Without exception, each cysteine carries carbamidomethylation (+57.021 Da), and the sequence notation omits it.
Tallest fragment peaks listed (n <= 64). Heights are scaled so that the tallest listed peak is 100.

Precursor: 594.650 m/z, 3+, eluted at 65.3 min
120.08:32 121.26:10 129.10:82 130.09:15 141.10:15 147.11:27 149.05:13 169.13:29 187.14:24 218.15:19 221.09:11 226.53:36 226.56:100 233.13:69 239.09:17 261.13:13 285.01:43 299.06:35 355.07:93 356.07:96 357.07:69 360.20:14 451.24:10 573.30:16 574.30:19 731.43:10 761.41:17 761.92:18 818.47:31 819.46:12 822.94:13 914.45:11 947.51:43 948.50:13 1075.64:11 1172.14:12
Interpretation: M[Oxidation]IVEAFKESLETGLAK - 90%
Modifications: oxidation on M1; Backbone bonds with an ion: 7 of 15; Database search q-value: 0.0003; Order not shown by the fragments: M1-I2, E4-K7, L10-L14
Explained peaks: F immonium at 120.08, y1-H2O at 129.10, y1-NH3 at 130.09, y1 at 147.11, y2 at 218.15, a2 at 233.13, b2 at 261.13, b3 at 360.20, y7 at 731.43, y14^2+ at 761.41, y14^2+ isotope at 761.92, y8 at 818.47, y9 at 947.51

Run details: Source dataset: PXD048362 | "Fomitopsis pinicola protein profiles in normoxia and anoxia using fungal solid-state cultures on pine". This sample is of Fomitopsis pinicola origin. Enzyme used for proteolysis: trypsin. Acquired on Orbitrap Exploris 480.